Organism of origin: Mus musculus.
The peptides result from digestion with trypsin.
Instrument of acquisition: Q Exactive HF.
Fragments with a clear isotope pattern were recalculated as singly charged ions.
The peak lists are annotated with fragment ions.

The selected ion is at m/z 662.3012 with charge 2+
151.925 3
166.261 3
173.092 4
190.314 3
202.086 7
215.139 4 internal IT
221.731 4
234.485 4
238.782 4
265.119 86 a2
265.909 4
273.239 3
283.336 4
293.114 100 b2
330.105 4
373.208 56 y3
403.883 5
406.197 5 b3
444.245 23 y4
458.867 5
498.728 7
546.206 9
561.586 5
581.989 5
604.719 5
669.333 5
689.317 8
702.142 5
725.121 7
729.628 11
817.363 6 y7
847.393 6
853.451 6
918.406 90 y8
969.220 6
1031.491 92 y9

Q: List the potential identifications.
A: YEITEEDAPEK
Assignment confidence: 99%

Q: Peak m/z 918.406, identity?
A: The m/z 918.406 peak is y8, meaning the last 8 residues (TEEDAPEK), charge 1+.